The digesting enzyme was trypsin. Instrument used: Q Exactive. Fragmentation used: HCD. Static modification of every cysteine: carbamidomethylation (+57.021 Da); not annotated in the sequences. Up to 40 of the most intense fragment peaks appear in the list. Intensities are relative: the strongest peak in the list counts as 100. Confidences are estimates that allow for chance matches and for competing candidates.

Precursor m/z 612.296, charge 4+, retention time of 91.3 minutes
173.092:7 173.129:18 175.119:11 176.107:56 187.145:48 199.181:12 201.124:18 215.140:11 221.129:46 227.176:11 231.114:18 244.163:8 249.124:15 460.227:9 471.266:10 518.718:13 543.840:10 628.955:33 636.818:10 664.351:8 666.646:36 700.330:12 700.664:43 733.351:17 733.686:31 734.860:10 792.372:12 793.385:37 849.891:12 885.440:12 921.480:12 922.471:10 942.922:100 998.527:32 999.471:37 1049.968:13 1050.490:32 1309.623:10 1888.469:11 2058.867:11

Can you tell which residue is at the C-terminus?
Arginine, written R.

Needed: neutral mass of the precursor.
With 1.00728 as the proton mass, (m/z − 1.00728) × 4 = 2445.155 Da.

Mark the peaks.
173.129 int(TV-CO), 175.119 y1, 187.145 int(TI-CO), 201.124 int(TV), 215.140 int(TI), 221.129 a2, 231.114 b2-H2O, 249.124 b2, 628.955 y15(3+), 666.646 y16(3+), 700.330 y17(3+), 733.351 y18(3+), 733.686 y18(3+) M+1, 734.860 y11(2+), 792.372 y12(2+), 793.385 y6, 849.891 y13(2+), 921.480 y7, 942.922 y15(2+), 999.471 y16(2+)

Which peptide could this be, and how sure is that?
FTVTIGEDDREFDKENEVFR
Reliability: 99%
Alternative assignments: none close

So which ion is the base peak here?
The signal at m/z 942.922 corresponds to y15(2+), namely the last 15 residues (GEDDREFDKENEVFR), charge 2+.

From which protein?
Zinc finger CCCH domain-containing protein 18 (Zc3h18, Q0P678), residues 326 to 345.

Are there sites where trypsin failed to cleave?
Missed after R10 and K14; count 2.